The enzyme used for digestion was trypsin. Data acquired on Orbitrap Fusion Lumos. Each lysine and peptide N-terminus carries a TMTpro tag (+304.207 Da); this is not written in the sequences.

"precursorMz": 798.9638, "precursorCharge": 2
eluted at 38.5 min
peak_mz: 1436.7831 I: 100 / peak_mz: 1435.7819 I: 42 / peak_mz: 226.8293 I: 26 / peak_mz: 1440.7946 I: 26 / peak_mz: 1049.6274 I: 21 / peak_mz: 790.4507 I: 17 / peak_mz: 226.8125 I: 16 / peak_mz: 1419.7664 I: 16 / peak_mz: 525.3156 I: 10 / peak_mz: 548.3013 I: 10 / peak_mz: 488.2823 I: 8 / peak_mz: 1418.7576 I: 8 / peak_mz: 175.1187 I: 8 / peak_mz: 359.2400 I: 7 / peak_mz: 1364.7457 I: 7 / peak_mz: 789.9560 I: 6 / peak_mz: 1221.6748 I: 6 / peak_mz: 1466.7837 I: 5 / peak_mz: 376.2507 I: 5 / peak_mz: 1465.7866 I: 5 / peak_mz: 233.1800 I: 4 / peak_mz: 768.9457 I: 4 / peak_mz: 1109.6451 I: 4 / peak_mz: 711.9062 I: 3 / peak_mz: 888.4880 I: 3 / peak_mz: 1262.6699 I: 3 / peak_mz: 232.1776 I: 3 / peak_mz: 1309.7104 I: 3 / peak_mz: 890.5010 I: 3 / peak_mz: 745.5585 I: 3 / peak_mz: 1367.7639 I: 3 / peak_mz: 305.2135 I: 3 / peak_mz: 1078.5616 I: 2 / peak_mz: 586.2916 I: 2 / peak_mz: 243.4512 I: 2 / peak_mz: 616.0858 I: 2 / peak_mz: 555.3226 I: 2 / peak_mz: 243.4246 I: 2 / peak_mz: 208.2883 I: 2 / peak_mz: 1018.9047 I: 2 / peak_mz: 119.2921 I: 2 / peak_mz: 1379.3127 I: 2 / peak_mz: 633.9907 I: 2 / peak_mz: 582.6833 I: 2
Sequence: AGDKEEAIR
Probability correct: 99%
Modified residues: only the fixed ones; Molecular formula: C56[13C]14H119N15[15N]4O22; Mass error: +0.1 ppm; Intensity explained: 27%; Backbone bonds with an ion: 5 of 8; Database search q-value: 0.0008; Measured neutral mass: 1595.913 Da
Annotation: 175.1187 -> y1, 359.2400 -> y3, 488.2823 -> y4, 1049.6274 -> y6, 525.3156 -> y6 2+, 1221.6748 -> y8, 376.2507 -> b1, 548.3013 -> b3, 1109.6451 -> b5, 555.3226 -> b5 2+, 711.9062 -> b8 2+, 789.9560 -> prec-H2O 2+, 790.4507 -> prec-NH3 2+, 305.2135 -> whole tag